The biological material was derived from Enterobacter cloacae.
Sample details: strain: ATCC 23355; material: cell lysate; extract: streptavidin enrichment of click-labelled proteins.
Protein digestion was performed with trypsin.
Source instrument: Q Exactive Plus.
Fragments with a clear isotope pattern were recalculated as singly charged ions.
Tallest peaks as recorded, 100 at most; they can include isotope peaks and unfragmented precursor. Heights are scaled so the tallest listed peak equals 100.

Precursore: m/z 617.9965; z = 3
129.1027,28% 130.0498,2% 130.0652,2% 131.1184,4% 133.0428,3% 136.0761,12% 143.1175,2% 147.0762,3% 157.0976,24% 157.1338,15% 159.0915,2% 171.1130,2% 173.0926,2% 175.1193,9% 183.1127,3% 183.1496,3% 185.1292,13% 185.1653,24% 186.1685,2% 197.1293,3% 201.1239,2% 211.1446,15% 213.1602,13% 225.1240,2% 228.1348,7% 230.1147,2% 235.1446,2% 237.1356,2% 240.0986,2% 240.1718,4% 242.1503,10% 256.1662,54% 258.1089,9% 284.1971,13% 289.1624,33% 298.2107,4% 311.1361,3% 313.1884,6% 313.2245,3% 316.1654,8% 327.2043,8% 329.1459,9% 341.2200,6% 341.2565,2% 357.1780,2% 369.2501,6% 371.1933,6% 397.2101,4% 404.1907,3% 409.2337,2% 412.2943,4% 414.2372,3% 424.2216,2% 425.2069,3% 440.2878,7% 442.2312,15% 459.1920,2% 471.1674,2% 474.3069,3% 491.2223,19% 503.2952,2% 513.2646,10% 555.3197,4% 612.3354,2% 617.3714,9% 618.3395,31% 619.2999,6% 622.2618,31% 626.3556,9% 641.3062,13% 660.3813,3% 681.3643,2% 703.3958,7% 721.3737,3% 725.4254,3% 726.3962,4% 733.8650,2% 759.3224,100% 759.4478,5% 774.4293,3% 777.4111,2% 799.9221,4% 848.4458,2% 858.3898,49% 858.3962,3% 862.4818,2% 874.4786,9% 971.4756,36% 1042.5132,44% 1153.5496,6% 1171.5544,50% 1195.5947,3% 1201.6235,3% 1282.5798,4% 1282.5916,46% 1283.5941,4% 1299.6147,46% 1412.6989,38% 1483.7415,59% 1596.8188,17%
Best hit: GVVIAIQEALVHMSDGGR, probability 99%
Modifications: none | Chemical formula: C79H134N24O25S | Explained intensity: 74% | Backbone bonds with an ion: 15 of 17 | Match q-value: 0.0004 | Observed mass: 1850.968 Da | Order not fixed by the main ion series: G1-V2
Ions assigned: a2 129.1027, b2 157.0976, int. IA-CO 157.1338, y1 175.1193, int. IA 185.1292, int. VI-CO 185.1653, int. VI-CO M+1 186.1685, int. VI 213.1602, int. QE-CO 230.1147, int. VH 237.1356, int. QE-H2O 240.0986, int. IQ 242.1503, b3 256.1662, int. QE 258.1089, int. VIA 284.1971, y3 289.1624, int. IAI 298.2107, int. QEA-H2O 311.1361, int. AIQ 313.1884, int. QEA 329.1459, a4 341.2565, b4 369.2501, int. IQE 371.1933, y4 404.1907, a5 412.2943, b5 440.2878, int. AIQE 442.2312, int. HMSD 471.1674, y5 491.2223, y6 622.2618, y12-H2O++ 641.3062, y14-NH3++ 733.8650, y7 759.3224, y16++ 848.4458, y8 858.3898, y9 971.4756, y10 1042.5132, y11-H2O 1153.5496, y11 1171.5544, y12-NH3 1282.5798, y12-NH3 M+1 1283.5941, y12 1299.6147, y13 1412.6989, y14 1483.7415, y15 1596.8188